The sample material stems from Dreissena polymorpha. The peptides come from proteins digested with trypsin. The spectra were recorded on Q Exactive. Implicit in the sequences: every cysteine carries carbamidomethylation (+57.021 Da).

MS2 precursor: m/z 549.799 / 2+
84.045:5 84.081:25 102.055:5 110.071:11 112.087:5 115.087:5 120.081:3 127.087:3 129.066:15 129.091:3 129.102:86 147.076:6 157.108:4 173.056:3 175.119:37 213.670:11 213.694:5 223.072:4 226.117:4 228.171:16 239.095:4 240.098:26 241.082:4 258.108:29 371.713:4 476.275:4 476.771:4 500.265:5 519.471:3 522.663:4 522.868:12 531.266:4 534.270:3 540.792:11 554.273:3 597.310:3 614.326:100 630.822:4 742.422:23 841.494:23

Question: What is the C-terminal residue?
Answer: Arginine [R].

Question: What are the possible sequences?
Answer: EQVKPQVDR
P(correct): 95%

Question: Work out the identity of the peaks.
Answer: {"immonium E-H2O": 84.045, "immonium K-NH3": 84.081, "a1+": 102.055, "immonium R-NH3": 112.087, "y1-H2O+": 157.108, "y1+": 175.119, "internal PQ": 226.117, "internal VK": 228.171, "b2-H2O+": 240.098, "b2-NH3+": 241.082, "b2+": 258.108, "y6++": 371.713, "y8-H2O++": 476.275, "y8-NH3++": 476.771, "precursor-H2O++": 540.792, "y5+": 614.326, "y6+": 742.422, "y7+": 841.494}

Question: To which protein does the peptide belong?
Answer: Adenosylhomocysteinase (DPMN_193102, A0A9D3Y3L3), residues 320 to 328.